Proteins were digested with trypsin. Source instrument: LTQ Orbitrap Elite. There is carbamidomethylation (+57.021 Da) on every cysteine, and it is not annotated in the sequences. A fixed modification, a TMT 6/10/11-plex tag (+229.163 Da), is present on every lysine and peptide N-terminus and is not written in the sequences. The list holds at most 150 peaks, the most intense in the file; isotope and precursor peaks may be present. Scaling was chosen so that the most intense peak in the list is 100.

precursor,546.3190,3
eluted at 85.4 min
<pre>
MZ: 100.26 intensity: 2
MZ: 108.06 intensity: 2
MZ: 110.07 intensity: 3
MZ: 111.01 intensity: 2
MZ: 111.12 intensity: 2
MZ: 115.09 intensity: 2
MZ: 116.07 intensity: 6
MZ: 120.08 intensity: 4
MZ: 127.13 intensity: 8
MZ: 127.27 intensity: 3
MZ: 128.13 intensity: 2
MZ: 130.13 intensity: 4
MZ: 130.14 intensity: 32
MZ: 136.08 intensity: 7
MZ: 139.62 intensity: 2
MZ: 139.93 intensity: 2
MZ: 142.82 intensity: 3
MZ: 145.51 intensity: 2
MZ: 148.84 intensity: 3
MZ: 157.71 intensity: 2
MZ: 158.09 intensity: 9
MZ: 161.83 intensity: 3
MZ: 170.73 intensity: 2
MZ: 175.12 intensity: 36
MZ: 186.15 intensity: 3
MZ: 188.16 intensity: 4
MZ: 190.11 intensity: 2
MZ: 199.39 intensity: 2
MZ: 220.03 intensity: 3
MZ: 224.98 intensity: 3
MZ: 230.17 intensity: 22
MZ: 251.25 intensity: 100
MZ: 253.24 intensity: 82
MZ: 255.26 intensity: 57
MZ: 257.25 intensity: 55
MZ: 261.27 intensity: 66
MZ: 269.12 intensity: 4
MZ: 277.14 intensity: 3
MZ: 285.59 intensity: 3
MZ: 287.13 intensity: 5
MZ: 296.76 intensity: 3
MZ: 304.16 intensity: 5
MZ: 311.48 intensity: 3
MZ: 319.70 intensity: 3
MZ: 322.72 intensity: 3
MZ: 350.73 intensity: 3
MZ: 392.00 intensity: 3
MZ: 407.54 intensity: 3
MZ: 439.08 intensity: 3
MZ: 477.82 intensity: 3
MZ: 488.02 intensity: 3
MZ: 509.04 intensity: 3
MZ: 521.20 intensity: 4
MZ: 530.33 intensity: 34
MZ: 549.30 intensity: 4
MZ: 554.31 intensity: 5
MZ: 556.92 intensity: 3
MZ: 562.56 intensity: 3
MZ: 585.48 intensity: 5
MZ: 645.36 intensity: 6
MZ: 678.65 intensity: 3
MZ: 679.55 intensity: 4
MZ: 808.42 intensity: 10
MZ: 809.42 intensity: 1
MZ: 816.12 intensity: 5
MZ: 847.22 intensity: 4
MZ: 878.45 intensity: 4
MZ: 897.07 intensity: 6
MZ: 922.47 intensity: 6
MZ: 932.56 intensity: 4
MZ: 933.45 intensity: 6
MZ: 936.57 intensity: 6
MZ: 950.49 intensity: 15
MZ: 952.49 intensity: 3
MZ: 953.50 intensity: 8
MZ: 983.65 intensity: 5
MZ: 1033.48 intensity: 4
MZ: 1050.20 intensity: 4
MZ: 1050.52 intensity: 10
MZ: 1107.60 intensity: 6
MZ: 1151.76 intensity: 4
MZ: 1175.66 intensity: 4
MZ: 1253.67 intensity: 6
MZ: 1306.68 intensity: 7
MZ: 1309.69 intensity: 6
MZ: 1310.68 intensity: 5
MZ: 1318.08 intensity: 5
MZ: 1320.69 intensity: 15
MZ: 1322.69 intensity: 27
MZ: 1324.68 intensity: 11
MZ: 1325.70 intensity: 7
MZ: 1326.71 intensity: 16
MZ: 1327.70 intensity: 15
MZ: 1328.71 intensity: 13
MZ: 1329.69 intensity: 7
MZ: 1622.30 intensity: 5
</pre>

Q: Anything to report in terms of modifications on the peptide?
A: The answer is no.

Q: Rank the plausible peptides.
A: KQNYDLLER
Conf.: firm
Other candidates: nothing close

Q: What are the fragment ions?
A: 175.12 (y1) | 304.16 (y2) | 530.33 (y4) | 645.36 (y5) | 808.42 (y6) | 922.47 (y7) | 1050.52 (y8) | 1107.60 (b5) | 554.31 (b5++) | 158.09 (y1-NH3) | 287.13 (y2-NH3) | 1033.48 (y8-NH3) | 136.08 (imm. Y) | 230.17 (whole tag) | 127.13 (reporter) | 128.13 (reporter) | 130.13 (reporter) | 130.14 (reporter) | 809.42 (y6 isotope)

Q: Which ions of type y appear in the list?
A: y1, y2, y4, y5, y6, y7 and y8.

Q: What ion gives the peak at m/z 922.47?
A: m/z 922.47, ion y7, the last 7 residues (NYDLLER), charge 1+.

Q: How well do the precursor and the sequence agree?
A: The calculated m/z is 546.3189, so the error is +0.1 ppm.

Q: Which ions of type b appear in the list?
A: b5.